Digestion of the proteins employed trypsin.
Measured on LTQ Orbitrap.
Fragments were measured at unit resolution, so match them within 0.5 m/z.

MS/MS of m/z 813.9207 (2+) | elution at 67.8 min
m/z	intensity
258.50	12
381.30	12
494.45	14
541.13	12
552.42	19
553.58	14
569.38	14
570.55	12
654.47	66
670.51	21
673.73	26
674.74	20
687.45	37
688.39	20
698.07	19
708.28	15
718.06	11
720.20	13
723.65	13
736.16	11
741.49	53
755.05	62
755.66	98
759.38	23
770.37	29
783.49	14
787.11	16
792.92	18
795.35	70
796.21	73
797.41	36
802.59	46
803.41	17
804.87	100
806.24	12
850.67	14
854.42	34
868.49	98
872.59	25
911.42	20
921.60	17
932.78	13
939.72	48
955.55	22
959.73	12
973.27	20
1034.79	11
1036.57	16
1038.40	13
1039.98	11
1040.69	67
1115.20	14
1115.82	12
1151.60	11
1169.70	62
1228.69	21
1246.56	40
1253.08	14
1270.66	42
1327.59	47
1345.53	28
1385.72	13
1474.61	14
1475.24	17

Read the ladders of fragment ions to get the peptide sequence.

The precursor, m/z 813.9207 with charge state 2+, has neutral mass 1625.827 Da.

y ions read from the C-terminal end; the starting point is water plus a proton (19.018):
y(n) 381.30: +362.28 = residues left unassigned
y(n) 494.45: +113.15 = L/I
y(n) 654.47: +160.02 = C(+57.02)
y(n) 868.49: +214.02 = a gap that may be D + V, or L/I + T (this step gives no order)
y(n) 939.72: +71.23 = A
y(n) 1040.69: +100.97 = T
y(n) 1169.70: +129.01 = E
y(n) 1270.66: +100.96 = T
Delta mass, final y ion to intact peptide (MH+): 356.17 = residues left unassigned

For the b series, read from the N-terminus and start from a proton (1.007):
b(n) 759.38: +758.37 = residues left unassigned
b(n) 872.59: +113.21 = L/I
b(n) 1246.56: +373.97 = residues left unassigned
b(n) 1345.53: +98.97 = V
b(n) 1474.61: +129.08 = E
From the final b ion to the full peptide (MH+, water subtracted): 134.21 = residues left unassigned

b 872.59 plus y 654.47 differs from the neutral mass plus two protons by 100.78 = T

Sequence with mass gaps: [356.17]TETALTC[Carbamidomethyl]LVE[134.21]. L is written for L/I.

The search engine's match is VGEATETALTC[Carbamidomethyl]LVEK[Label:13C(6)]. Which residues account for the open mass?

Gap 356.17 -> VGEA (356.170)
Gap 134.21 -> K[Label:13C(6)] (134.115)
Peptide mass: 1625.828 Da (calculated).

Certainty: 99%
Peak identities: y3 (381.30) | y4 (494.45) | b6-H2O (569.38) | y5 (654.47) | y13 2+ (736.16) | b8-H2O (741.49) | y6 or y14-H2O 2+ (755.66) | b8 (759.38) | parent-H2O 2+ (804.87) | b9-H2O (854.42) | y7 (868.49) | b9 (872.59) | y8-H2O (921.60) | y8 (939.72) | b10-H2O (955.55) | y9 (1040.69) | y10-H2O (1151.60) | y10 (1169.70) | b12-H2O (1228.69) | b12 (1246.56) | y11 (1270.66) | b13 (1345.53) | b14 (1474.61)